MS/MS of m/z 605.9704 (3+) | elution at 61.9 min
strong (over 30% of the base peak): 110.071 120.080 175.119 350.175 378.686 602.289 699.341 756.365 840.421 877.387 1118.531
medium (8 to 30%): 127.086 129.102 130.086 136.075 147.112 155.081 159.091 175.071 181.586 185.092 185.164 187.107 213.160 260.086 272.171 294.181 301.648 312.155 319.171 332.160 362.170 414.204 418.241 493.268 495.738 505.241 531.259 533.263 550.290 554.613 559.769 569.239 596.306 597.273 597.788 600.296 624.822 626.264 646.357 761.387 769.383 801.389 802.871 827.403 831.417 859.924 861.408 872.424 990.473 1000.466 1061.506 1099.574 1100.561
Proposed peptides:
  PGPGSPSHPGALDLDGVSR: 90%
Mods: none | Molecular formula: C77H122N24O27 | Calculated mass: 1814.8911 Da | Intensity explained: 18% | Cleavages seen: 8 of 18 | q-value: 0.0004 | Protein: SH3 and PX domain-containing protein 2B (SH3PXD2B, A1X283) | Residues: 287-305 | Organism: Homo sapiens | Order not fixed by the main ion series: P3-H8, P9-L12, G16-S18
Labelled peaks: 175.12 y1 | 418.24 y4 | 533.26 y5 | 646.36 y6 | 761.39 y7 | 1099.57 y11 | 550.29 y11^2+ | 831.42 y17^2+ | 554.61 y17^3+ | 859.92 y18^2+ | 155.08 b2 | 127.09 a2 | 600.30 p-NH3^3+ | 110.07 imm(H)

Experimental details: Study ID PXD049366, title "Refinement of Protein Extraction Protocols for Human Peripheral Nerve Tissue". The sample analysed here came from Homo sapiens. Sample conditions: material: sural nerve tissue, fresh frozen; extract: RIPA buffer then 8 M urea, Bullet Blender; dose: 10000 µg tissue. Peptides were generated by digestion with trypsin. Tandem mass spectra were obtained on Orbitrap Eclipse by means of HCD fragmentation.